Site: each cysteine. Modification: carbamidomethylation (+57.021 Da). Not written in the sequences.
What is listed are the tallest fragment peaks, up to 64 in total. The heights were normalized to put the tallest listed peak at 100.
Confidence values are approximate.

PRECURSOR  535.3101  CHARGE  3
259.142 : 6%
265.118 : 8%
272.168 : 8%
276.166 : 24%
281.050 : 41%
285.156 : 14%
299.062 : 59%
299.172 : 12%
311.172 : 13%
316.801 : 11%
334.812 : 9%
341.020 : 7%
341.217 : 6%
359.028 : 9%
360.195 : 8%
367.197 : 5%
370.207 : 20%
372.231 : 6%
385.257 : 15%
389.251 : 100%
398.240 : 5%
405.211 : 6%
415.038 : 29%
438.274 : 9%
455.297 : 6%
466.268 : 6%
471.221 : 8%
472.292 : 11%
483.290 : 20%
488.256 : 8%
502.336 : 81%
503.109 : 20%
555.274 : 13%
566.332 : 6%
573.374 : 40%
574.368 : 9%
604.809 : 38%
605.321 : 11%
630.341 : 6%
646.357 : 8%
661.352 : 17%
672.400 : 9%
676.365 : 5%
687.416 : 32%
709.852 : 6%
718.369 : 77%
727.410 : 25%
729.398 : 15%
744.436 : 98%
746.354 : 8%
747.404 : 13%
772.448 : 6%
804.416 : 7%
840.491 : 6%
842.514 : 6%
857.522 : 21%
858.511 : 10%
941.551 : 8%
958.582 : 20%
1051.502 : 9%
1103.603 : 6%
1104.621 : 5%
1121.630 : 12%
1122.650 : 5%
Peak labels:
y2 +TR 276.17
y3 +L 389.25
y4 +L 502.34
y5 +A 573.37
y6 +N 687.42
y7 +G 744.44
y8 +L 857.52
y10 +YT 1121.63
b4 370.21
b5 +I 483.29
b6 +Y 646.36
b7 +T 747.40
y2-NH3 259.14
y7-NH3 727.41
y8-NH3 840.49
y9-NH3 941.55
b5-NH3 466.27
b7-H2O 729.40
a5 455.30
int YT 265.12
int LGN 285.16
int AVQ 299.17
int VQI 341.22
int QIY 405.21
Suggested sequence: AAVQIYTLGNALLTR, 0.99
Modifications: none; Mass error: -0.5 ppm; Bonds covered: 10 of 14; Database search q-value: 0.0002; Organism: Myxococcus xanthus; Neutral mass: 1602.908 Da; Order not shown by the fragments: A1-Q4, T14-R15

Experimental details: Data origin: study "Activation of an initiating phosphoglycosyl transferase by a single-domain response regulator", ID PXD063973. Species sampled: Myxococcus xanthus DK 1622. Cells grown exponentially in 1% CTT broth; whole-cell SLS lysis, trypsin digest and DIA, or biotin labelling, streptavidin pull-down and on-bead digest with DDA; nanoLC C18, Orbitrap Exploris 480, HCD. Experimental condition: strain: DK1622 background; material: cells. Digestion protease: trypsin. The fragmentation method was HCD, and the measurements were made on Orbitrap Exploris 480.